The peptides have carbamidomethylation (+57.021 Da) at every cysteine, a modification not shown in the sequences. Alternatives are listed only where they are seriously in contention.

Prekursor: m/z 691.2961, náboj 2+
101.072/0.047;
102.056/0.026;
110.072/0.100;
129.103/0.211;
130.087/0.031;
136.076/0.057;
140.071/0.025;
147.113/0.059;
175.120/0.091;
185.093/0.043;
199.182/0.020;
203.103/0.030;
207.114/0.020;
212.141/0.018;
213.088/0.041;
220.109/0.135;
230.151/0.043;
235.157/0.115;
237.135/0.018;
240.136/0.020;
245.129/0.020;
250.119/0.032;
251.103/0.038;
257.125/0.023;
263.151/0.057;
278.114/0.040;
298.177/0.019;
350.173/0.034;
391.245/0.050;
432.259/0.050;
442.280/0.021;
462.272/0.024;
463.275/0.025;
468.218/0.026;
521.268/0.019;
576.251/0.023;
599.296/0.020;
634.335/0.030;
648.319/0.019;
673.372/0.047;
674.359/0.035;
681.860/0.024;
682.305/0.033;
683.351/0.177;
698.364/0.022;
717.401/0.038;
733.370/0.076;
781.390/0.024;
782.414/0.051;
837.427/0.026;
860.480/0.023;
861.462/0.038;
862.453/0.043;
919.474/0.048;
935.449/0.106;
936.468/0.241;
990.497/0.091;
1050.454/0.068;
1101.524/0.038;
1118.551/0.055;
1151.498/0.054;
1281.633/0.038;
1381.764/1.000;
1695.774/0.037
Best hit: ETTDSDWDREK - probable
Elemental formula: C56H84N16O25
Cleavages seen: 6 of 10
Termini: one end was not made by the enzyme
Order not fixed by the main ion series: E1-T2, S5-D6, W7-D8, R9-E10
Ion assignments:
ion	m/z
a1	102.056
y1-H2O	129.103
y1-NH3	130.087
y1	147.113
a2	203.103
b2-H2O	213.088
y3	432.259
y7^2	468.218
y9^2	576.251
prec-H2O^2	682.305
y5	733.370
y8	1050.454
y9	1151.498

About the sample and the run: In terms of species, the sample is from Streptomyces rimosus subsp. rimosus. Recorded for this sample: material: cells. The proteins underwent trypsin digestion. Measurements were performed with Q Exactive HF as the instrument. Note that fragments of known charge are reported as if singly charged.